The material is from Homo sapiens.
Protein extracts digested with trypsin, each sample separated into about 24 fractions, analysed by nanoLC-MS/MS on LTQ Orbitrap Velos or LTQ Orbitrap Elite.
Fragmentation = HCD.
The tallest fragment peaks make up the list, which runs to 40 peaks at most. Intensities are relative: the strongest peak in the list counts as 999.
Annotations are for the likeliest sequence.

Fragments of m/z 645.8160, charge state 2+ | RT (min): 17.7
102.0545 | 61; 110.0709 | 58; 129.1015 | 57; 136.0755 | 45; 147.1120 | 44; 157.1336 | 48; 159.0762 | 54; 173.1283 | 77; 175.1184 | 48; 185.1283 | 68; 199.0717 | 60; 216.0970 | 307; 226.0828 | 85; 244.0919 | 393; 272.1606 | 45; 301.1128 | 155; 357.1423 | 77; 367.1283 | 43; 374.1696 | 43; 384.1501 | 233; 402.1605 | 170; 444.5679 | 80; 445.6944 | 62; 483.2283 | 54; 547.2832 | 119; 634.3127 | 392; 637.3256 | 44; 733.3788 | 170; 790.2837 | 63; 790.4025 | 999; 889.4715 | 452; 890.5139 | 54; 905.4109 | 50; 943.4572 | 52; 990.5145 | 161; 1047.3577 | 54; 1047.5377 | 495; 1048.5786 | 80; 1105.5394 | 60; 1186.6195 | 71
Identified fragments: y1 at 175.1184, y5 at 547.2832, y6 at 634.3127, y7 at 733.3788, y8 at 790.4025, y9 at 889.4715, y10 at 990.5145, y11 at 1047.5377, b2 at 244.0919, b3 at 301.1128, b4 at 402.1605, b2-H2O at 226.0828, b4-H2O at 384.1501, a2 at 216.0970, int(GT) at 159.0762, immonium E at 102.0545
Peptide matches:
1. NEGTVGVSAATER (confidence 99%)
Calculated monoisotopic mass: 1289.6212 Da; Mass error: -2.9 ppm; Share of listed intensity explained: 76%; Protein: Alkaline phosphatase, tissue-nonspecific isozyme (ALPL, P05186); Residues: 124-136; Organism: Homo sapiens; Measured neutral mass: 1289.617 Da